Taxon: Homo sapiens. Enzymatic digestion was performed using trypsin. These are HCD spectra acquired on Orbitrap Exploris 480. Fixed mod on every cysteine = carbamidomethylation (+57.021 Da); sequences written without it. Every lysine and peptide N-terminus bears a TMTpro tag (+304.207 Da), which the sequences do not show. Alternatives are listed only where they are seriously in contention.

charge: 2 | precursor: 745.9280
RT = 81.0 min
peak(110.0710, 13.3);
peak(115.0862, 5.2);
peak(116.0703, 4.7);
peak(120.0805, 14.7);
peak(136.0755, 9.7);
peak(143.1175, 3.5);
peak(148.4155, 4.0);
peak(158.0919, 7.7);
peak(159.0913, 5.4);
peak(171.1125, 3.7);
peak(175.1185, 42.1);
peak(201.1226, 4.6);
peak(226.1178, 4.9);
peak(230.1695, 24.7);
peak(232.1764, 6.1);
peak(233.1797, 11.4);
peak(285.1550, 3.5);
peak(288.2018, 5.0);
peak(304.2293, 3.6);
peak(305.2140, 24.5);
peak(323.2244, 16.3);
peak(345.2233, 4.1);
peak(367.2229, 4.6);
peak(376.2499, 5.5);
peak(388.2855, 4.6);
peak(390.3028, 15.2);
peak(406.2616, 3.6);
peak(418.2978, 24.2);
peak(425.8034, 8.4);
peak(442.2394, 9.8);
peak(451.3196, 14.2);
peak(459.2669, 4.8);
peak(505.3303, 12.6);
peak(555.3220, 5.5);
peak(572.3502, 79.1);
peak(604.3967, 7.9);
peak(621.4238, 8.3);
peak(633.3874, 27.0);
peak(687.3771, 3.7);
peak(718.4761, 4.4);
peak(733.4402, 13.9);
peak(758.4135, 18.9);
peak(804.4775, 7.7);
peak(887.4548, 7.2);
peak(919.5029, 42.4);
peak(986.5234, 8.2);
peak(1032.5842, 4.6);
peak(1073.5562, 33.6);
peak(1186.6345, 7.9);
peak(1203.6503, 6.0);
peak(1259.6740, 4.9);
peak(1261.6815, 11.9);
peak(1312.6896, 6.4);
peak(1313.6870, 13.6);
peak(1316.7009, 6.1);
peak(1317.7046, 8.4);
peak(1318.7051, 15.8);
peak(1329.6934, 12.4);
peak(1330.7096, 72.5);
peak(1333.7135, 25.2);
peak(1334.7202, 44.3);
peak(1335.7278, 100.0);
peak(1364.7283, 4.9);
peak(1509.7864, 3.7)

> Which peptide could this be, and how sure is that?
LSVEADINGLR
Match confidence: near certain, 99%

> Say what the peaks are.
| m/z | ion |
|---|---|
| 158.0919 | y1-NH3 |
| 175.1185 | y1 |
| 285.1550 | int. ING |
| 288.2018 | y2 |
| 305.2140 | intact tag |
| 345.2233 | y3 |
| 390.3028 | a1 |
| 418.2978 | b1 |
| 442.2394 | y4-NH3 |
| 459.2669 | y4 |
| 505.3303 | b2 |
| 555.3220 | y5-NH3 |
| 572.3502 | y5 |
| 604.3967 | b3 |
| 687.3771 | y6 |
| 733.4402 | b4 |
| 758.4135 | y7 |
| 804.4775 | b5 |
| 887.4548 | y8 |
| 919.5029 | b6 |
| 986.5234 | y9 |
| 1032.5842 | b7 |
| 1073.5562 | y10 |
| 1186.6345 | b9-NH3 |
| 1203.6503 | b9 |